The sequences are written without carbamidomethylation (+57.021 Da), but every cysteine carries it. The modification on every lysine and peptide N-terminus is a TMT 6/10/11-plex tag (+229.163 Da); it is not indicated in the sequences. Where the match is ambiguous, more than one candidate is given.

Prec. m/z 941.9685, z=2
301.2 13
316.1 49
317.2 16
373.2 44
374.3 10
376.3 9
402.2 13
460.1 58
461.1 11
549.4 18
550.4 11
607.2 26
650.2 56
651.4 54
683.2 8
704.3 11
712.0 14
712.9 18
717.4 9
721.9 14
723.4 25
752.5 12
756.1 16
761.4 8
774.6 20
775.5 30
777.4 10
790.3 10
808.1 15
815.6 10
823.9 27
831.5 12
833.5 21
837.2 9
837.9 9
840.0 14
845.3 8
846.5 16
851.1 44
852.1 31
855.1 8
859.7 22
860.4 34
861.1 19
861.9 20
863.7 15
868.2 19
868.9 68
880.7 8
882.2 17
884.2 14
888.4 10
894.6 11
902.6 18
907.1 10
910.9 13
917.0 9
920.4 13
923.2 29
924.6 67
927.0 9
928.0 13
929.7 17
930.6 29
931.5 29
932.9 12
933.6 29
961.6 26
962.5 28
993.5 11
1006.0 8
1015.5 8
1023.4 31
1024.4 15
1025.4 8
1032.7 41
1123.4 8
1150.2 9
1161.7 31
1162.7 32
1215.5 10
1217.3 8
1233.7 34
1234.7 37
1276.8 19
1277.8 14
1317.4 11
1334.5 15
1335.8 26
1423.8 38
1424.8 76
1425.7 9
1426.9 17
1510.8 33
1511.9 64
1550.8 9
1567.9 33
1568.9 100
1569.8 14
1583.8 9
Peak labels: y3+ = 316.1; y4+ = 373.2; y5+ = 460.1; y6+ = 607.2; y8+ = 851.1; y10+ = 1023.4; y12+ = 1233.7; y13+ = 1334.5; b1+ = 301.2; b2+ = 402.2; b3+ = 549.4; b4+ = 650.2; b6+ = 860.4; b7+ = 961.6; b8+ = 1032.7; b9+ = 1161.7; b10+ = 1276.8; b11+ = 1423.8; b12+ = 1510.8; b13+ = 1567.9; y7-H2O+ = 704.3; b13-NH3+ = 1550.8; prec-H2O++ = 932.9; y5+ isotope = 461.1; y8+ isotope = 852.1; y10+ isotope = 1024.4; b10+ isotope = 1277.8
Ranking:
  ATFTPLTAQ[Deamidated]DFSGPAE: 0.99
Modifications: deamidation on Q9
Formula: C82[13C]4H128N17[15N]O29
Calculated mass: 1881.9199 Da
Explained intensity: 35%
Bonds covered: 12 of 15
Order not shown by the fragments: P5-L6, P14-E16

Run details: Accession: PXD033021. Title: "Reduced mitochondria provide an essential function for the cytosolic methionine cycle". Sample: Paratrimastix pyriformis. Sample details: material: cells; tmt channels: differential centrifugation subcellular fractions (LOPIT). The proteins were cleaved with trypsin. MS/MS on Orbitrap Fusion, fragmentation by CID. Fragment m/z values are accurate only to about 0.5.